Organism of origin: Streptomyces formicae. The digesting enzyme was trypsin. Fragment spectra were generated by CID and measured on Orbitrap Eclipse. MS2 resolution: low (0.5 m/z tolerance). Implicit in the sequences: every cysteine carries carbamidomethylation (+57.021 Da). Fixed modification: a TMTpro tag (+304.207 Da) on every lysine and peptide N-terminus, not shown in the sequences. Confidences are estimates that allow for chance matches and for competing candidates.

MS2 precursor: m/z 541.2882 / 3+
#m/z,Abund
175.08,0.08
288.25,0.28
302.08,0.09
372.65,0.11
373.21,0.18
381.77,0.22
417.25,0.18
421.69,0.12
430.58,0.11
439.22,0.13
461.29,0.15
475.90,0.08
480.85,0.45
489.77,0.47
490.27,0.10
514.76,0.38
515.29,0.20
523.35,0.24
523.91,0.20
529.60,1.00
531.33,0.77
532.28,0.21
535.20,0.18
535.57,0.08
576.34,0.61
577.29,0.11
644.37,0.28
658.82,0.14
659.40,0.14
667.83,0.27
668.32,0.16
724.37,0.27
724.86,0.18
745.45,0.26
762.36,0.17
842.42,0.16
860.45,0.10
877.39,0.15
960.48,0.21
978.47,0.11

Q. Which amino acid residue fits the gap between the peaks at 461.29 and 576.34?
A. Gap: 115.05 | Match: aspartate (D) | Residue mass: 115.03

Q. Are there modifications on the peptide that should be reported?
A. No, none.

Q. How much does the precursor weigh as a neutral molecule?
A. 1620.843 Da = 3 × (m/z − 1.00728).

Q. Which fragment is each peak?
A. y1+ 175.08, y2+ 288.25, y3+ 417.25, y4+ 531.33, y5+ 644.37, y6+ 745.45, y6++ 373.21, y7+ 860.45, y8++ 523.91, b2+ 461.29, b3+ 576.34, b4+ 762.36, b5+ 877.39, b5++ 439.22, b6+ 978.47, b6++ 489.77, b9++ 667.83, b10++ 724.37, y7-H2O+ 842.42, y7-H2O++ 421.69, y8-H2O++ 514.76, b6-H2O+ 960.48, b6-H2O++ 480.85, b9-H2O++ 658.82, precursor-H2O+++ 535.57, y4+ M+1 532.28, b3+ M+1 577.29

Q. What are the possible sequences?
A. GVDWDTLNEIR (firm)

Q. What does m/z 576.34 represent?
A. m/z 576.34 is assigned as b3+, that is, the first 3 residues (GVD), charge 1+.

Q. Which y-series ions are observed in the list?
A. y1, y2, y3, y4, y5, y6, y7 and y8.